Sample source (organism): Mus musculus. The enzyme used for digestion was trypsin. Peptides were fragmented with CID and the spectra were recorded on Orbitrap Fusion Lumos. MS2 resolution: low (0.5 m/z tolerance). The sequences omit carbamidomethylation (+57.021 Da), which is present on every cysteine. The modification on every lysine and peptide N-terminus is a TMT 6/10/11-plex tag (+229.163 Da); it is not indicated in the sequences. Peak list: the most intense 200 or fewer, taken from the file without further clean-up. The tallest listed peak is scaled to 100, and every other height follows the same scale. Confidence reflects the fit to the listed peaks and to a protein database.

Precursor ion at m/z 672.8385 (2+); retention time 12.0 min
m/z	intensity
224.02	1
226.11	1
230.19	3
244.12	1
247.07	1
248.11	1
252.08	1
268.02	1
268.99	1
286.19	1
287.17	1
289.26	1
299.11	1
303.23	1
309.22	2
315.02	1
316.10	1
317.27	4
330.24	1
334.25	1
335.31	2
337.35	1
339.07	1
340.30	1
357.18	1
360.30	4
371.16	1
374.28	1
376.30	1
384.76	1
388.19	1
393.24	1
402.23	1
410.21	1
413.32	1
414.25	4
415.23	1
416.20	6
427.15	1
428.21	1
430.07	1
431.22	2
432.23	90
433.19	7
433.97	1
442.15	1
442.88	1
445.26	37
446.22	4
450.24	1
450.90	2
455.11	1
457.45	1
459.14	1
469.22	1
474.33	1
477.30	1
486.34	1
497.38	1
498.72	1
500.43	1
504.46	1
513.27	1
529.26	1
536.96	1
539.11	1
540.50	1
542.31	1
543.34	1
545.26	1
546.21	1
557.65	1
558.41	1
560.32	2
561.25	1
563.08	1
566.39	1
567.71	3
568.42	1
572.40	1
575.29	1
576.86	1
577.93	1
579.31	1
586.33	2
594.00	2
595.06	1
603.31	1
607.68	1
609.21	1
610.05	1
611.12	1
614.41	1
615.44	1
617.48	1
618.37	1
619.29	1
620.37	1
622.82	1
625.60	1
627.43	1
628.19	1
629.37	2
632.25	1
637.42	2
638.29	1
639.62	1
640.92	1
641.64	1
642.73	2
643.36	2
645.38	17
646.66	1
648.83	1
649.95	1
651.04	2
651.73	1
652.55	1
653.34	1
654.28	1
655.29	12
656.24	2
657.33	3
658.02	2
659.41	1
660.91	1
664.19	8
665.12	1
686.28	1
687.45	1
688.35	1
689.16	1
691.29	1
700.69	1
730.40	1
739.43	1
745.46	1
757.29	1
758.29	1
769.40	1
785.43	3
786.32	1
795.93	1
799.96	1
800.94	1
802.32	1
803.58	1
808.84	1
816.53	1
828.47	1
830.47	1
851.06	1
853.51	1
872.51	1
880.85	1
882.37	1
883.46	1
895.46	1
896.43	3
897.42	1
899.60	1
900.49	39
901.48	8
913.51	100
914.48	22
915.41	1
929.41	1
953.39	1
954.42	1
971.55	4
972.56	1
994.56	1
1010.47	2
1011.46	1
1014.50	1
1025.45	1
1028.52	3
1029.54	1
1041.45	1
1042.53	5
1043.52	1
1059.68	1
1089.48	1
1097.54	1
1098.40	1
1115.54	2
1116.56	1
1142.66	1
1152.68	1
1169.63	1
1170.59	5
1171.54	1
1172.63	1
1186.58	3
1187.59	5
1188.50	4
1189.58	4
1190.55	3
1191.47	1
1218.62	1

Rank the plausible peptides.
1. SDPQQDAAQR: very strong

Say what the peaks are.
mz,ion
445.26,y4
913.51,y8
1028.52,y9
317.27,b1
432.23,b2
657.33,b4
785.43,b5
900.49,b6
971.55,b7
1042.53,b8
1170.59,b9
896.43,y8-NH3
1010.47,y9-H2O
414.25,b2-H2O
629.37,a4
664.19,prec-H2O++
415.23,b2-H2O iso1
433.19,b2 iso1
446.22,y4 iso1
786.32,b5 iso1
897.42,y8-NH3 iso1
901.48,b6 iso1
914.48,y8 iso1
972.56,b7 iso1
1011.46,y9-H2O iso1
1029.54,y9 iso1
1043.52,b8 iso1
1171.54,b9 iso1

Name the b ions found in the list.
b1, b2, b4, b5, b6, b7, b8 and b9.

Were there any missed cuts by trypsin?
Missed cleavages: none.